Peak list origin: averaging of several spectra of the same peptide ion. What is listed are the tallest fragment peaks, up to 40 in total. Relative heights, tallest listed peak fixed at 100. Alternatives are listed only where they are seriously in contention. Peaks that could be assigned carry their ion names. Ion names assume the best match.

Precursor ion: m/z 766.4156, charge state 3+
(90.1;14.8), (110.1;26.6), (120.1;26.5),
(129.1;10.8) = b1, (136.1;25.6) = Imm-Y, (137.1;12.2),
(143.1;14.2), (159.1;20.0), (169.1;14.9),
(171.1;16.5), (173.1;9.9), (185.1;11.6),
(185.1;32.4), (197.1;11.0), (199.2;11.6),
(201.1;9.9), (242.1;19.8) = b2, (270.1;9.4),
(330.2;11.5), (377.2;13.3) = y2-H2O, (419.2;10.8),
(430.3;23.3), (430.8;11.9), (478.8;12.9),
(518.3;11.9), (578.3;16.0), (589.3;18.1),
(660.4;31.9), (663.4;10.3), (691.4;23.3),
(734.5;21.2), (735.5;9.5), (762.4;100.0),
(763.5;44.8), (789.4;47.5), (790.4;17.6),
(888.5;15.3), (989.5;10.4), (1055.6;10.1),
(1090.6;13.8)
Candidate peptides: {"(+57.02)-AIVMPNLAPPVTTVEAAVAYR(+57.02)": 0.35, "AAARSQLAKLPATDNASLNTQR": 0.10, "AIVM(+57.02)PNLAPPVTTVEAAVAYR(+57.02)": 0.10, "other": 0.45}

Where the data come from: The sample was sourced from Escherichia coli. Fragmentation | HCD. Fragment masses are of low resolution, good to about 0.5 m/z.